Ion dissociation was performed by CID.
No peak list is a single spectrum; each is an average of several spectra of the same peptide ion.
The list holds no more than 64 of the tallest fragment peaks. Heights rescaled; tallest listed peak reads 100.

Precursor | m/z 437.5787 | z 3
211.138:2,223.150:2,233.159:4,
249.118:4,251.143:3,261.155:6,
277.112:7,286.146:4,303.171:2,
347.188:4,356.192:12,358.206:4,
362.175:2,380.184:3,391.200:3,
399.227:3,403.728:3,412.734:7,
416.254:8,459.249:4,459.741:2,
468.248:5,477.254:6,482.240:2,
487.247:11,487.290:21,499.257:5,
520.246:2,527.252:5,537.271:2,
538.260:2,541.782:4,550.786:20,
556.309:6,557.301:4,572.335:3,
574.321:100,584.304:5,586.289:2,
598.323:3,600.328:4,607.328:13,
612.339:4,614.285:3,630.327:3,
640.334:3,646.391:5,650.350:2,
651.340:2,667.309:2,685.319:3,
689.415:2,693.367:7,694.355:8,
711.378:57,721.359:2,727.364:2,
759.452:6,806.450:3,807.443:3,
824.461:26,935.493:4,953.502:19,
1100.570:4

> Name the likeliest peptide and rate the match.
PLFELHSALQR (almost certain, 99%)

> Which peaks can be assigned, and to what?
303.171 [y2], 416.254 [y3], 487.290 [y4], 574.321 [y5], 711.378 [y6], 356.192 [y6²⁺], 824.461 [y7], 412.734 [y7²⁺], 953.502 [y8], 477.254 [y8²⁺], 1100.570 [y9], 550.786 [y9²⁺], 607.328 [y10²⁺], 211.138 [b2], 358.206 [b3], 487.247 [b4], 600.328 [b5], 286.146 [y2-NH3], 399.227 [y3-NH3], 556.309 [y5-H2O], 557.301 [y5-NH3], 693.367 [y6-H2O], 694.355 [y6-NH3], 347.188 [y6-H2O²⁺], 806.450 [y7-H2O], 807.443 [y7-NH3], 403.728 [y7-H2O²⁺], 935.493 [y8-H2O], 468.248 [y8-H2O²⁺], 541.782 [y9-H2O²⁺], 598.323 [y10-H2O²⁺], 459.249 [a4], 572.335 [a5], 223.150 [internal LH-CO], 233.159 [internal LF-CO], 249.118 [internal FE-CO], 251.143 [internal LH], 261.155 [internal LF], 277.112 [internal FE], 362.175 [internal ELH-H2O], 380.184 [internal ELH], 527.252 [internal FELH]

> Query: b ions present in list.
b2, b3, b4 and b5.

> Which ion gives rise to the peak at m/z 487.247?
The identity of the m/z 487.247 peak is b4: the first 4 residues (PLFE), charge 1+.

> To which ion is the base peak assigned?
mz=574.321; ion=y5; description=the last 5 residues (SALQR), charge 1+